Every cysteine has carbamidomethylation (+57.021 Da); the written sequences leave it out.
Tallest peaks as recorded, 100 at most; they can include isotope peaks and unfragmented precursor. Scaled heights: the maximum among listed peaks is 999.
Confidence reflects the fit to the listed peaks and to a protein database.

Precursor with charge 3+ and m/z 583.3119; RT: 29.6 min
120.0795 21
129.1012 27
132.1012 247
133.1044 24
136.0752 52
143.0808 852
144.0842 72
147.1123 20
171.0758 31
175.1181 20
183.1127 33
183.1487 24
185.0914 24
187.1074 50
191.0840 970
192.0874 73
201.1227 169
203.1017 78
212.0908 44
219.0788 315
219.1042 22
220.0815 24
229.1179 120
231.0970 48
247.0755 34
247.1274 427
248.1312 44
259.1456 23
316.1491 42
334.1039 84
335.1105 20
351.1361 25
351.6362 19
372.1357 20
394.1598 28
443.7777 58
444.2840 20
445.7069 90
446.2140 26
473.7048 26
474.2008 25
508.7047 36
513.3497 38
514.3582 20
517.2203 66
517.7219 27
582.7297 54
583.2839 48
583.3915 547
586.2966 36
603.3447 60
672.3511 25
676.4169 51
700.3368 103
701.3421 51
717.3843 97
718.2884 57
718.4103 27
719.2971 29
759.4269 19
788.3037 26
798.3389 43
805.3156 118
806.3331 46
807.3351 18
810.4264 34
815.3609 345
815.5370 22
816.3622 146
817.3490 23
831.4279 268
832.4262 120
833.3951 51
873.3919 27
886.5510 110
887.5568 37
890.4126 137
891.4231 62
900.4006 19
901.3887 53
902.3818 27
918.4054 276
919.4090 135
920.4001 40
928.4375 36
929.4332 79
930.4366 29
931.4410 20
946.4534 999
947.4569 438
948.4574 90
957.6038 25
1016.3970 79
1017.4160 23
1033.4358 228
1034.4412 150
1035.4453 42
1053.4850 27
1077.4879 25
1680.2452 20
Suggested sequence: TETEQTTAPIYPLKR
Estimated confidence: 90%
Theoretical neutral mass: 1746.9152 Da; Precursor error: -0.8 ppm; Explained intensity: 5%; Taxon: Caenorhabditis elegans
Ion assignments: 175.1181: y1+, 513.3497: y4+, 676.4169: y5+, 886.5510: y7+, 443.7777: y7++, 957.6038: y8+, 759.4269: y13++, 231.0970: b2+, 203.1017: a2+, 136.0752: imm Y, 887.5568: y7+ isotope

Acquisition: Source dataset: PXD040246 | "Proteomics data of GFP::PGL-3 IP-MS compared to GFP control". Taxonomy: Caenorhabditis elegans. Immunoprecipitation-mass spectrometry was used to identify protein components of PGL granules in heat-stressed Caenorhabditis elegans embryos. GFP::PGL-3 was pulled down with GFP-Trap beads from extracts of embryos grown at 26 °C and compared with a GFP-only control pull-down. Sample conditions: material: embryos; treatment: heat stress (26 °C); extract: GFP-Trap immunoprecipitation. Protease: trypsin. Instrument used: Orbitrap Exploris 480. Fragmentation used: HCD.